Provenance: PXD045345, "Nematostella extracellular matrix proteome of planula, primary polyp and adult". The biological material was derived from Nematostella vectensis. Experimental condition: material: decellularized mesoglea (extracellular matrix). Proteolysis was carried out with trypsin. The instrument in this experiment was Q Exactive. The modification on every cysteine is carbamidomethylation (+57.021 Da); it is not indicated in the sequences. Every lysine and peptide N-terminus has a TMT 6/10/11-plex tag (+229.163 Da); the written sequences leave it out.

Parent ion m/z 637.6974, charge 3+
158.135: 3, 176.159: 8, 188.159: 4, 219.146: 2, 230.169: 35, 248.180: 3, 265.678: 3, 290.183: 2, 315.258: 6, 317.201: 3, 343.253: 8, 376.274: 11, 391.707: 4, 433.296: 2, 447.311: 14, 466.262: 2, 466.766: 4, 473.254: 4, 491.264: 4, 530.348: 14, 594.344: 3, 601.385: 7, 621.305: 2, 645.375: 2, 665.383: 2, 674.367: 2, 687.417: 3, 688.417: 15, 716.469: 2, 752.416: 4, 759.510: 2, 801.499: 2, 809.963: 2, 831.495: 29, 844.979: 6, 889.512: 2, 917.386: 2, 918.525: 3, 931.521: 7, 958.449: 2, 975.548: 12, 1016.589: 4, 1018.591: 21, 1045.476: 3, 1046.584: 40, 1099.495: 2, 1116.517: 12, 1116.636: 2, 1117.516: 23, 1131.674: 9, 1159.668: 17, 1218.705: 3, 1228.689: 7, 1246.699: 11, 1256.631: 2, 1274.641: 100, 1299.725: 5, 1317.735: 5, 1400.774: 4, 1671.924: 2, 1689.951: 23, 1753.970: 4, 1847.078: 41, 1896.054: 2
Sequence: KEDSGAISAM[+15.9949]AK
ID confidence: 0.99
Molecular formula: C73[13C]12H146N17[15N]3O26S; Calculated mass: 1910.0751 Da; Precursor error: -2.5 ppm; Explained intensity: 48%; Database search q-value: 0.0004; Protein: Actin-related protein 2/3 complex subunit (NEMVEDRAFT_v1g236117, A7SZA7); Residues: 295-306; Protein's organism: Nematostella vectensis; Order not shown by the fragments: K1-E2
Ion assignments: 230.169 -> cleaved tag, 376.274 -> y1, 447.311 -> y2, 530.348 -> y3-CH4SO, 594.344 -> y3, 601.385 -> y4-CH4SO, 665.383 -> y4, 688.417 -> y5-CH4SO, 716.469 -> b2, 752.416 -> y5, 801.499 -> y6-CH4SO, 831.495 -> b3, 918.525 -> b4, 975.548 -> b5, 1016.589 -> y9-CH4SO, 1018.591 -> a6, 1046.584 -> b6, 1131.674 -> a7, 1159.668 -> b7, 1218.705 -> a8, 1228.689 -> b8-H2O, 1246.699 -> b8, 1299.725 -> b9-H2O, 1317.735 -> b9, 1400.774 -> b10-CH4SO